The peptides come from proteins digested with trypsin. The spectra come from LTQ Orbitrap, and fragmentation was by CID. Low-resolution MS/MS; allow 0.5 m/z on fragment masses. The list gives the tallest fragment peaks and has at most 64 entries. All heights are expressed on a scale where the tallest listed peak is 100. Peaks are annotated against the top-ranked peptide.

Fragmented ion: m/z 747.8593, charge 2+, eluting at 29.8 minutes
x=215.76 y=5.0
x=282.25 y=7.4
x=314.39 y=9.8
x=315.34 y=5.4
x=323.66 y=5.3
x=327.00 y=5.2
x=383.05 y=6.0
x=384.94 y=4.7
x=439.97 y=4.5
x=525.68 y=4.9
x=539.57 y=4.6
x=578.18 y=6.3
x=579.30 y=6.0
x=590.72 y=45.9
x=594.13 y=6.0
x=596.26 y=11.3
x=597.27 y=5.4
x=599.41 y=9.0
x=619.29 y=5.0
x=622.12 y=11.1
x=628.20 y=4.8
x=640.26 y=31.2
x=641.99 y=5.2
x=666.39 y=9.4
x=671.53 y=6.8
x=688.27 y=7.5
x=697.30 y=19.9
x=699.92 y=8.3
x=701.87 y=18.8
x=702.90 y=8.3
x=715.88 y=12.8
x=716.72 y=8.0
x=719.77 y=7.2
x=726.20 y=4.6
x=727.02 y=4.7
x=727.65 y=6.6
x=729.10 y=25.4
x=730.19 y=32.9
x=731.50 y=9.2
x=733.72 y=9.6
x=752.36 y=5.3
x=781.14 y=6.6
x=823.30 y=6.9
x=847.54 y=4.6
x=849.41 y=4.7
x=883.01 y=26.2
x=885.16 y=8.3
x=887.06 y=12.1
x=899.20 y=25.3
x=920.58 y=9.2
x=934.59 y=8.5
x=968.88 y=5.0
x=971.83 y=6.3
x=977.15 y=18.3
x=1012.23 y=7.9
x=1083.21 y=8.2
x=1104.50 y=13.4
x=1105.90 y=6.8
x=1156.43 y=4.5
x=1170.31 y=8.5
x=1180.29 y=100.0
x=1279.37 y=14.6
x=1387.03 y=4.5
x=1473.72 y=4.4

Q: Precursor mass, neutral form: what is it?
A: 1493.704 Da. Working: subtract the proton mass 1.00728 from the m/z, then multiply by 2.

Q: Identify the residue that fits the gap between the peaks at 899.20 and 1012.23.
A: The gap amounts to 113.03; the matching residue is leucine or isoleucine (L/I) at residue mass 113.08.

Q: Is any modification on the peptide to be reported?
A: Yes. The peptide carries the following: carbamidomethylation on C8 and oxidation on M13.

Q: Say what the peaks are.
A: {"y8": 899.20, "y9 +I": 1012.23, "y10 +A": 1083.21, "y11 +P": 1180.29, "y11^2": 590.72, "y12 +V": 1279.37, "y12^2": 640.26, "y13^2 +N": 697.30, "b2 +TN": 215.76, "b6": 596.26, "b11": 1104.50, "b6-18": 578.18, "b7-17": 726.20, "b8-18": 885.16, "b6 iso1": 597.27}

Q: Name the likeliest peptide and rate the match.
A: TNVPAIFC(cam)SGGPM(ox)K
Assignment confidence: 0.99

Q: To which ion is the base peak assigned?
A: The ion y11 accounts for m/z 1180.29: the last 11 residues (PAIFCSGGPMK), charge 1+.

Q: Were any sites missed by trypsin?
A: No missed cleavages.

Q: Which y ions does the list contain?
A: y8, y9, y10, y11, y12 and y13.

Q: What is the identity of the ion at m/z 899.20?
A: m/z: 899.20 | Ion: y8 | Description: the last 8 residues (FCSGGPMK), charge 1+